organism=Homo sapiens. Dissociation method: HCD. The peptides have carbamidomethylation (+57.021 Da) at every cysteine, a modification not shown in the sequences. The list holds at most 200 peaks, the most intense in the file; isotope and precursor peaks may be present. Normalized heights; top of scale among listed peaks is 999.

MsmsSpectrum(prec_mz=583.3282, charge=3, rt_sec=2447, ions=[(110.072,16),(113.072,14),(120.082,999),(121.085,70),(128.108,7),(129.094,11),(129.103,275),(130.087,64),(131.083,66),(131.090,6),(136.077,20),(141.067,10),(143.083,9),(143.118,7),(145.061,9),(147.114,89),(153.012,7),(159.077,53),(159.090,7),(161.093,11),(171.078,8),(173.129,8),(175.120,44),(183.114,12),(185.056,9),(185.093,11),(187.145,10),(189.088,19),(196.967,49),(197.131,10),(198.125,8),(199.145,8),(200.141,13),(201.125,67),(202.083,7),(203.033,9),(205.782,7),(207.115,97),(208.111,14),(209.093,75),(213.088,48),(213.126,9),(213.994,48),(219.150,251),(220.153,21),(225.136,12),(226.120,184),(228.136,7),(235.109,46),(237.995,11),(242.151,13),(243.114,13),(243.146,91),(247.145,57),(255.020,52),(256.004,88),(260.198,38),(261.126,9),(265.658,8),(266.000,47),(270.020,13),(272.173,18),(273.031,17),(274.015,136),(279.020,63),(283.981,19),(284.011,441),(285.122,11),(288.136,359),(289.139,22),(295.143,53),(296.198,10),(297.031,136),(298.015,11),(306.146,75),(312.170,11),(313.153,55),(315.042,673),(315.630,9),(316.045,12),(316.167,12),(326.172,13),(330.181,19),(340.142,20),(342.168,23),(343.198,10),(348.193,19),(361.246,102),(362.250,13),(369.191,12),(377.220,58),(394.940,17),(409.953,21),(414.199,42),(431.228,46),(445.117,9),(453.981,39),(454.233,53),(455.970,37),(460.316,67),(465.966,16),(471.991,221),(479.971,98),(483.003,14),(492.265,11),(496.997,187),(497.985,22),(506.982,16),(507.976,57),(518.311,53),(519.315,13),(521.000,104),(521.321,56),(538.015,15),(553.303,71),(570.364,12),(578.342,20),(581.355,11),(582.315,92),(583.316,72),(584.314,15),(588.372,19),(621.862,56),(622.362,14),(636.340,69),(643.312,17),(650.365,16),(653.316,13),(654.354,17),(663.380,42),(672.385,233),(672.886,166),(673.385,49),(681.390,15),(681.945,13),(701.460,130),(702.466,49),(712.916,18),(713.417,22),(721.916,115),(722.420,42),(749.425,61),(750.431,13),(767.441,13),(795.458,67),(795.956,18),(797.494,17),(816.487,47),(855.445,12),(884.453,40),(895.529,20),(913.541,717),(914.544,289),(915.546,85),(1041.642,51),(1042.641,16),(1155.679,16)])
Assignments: 147.114 y1 | 260.198 y2 | 361.246 y3 | 460.316 y4 | 588.372 y5 | 701.460 y6 | 816.487 y7 | 913.541 y8 | 1041.642 y9 | 521.321 y9++ | 1155.679 y10 | 578.342 y10++ | 621.862 y11++ | 672.385 y12++ | 721.916 y13++ | 795.458 y14++ | 159.077 b2 | 306.146 b3 | 129.103 y1-H2O | 130.087 y1-NH3 | 570.364 y5-H2O | 895.529 y8-H2O | 663.380 y12-H2O++ | 712.916 y13-H2O++ | 141.067 b2-H2O | 288.136 b3-H2O | 131.083 a2 | 161.093 internal-TS-CO | 171.078 internal-TS-H2O | 173.129 internal-VT-CO | 183.114 internal-VT-H2O | 185.093 internal-PD-CO | 189.088 internal-TS | 200.141 internal-QV-CO | 201.125 internal-VT | 202.083 internal-SN | 207.115 internal-SF-CO | 213.088 internal-PD | 219.150 internal-FV-CO | 228.136 internal-QV | 235.109 internal-SF | 242.151 internal-LQ | 243.146 internal-NK | 247.145 internal-FV | 312.170 internal-SNK-H2O | 326.172 internal-PDL | 330.181 internal-SNK | 348.193 internal-FVT | 431.228 internal-TSNK | 454.233 internal-PDLQ | 553.303 internal-PDLQV | 120.082 imm F | 121.085 imm F isotope | 131.090 y1-NH3 isotope | 220.153 internal-FV-CO isotope | 289.139 b3-H2O isotope | 362.250 y3 isotope | 622.362 y11++ isotope | 672.886 y12++ isotope | 673.385 y12++ 2nd isotope | 702.466 y6 isotope | 713.417 y13-H2O++ isotope | 722.420 y13++ isotope | 795.956 y14++ isotope | 914.544 y8 isotope | 915.546 y8 2nd isotope | 1042.641 y9 isotope
Proposed sequence: ASFVTSNKPDLQVTIK 99%
Modifications: none
Theoretical neutral mass: 1746.9516 Da
Mass error: +6.4 ppm
Bonds covered: 14 of 15
Precursor neutral mass: 1746.963 Da
Order taken from the database: A1-S2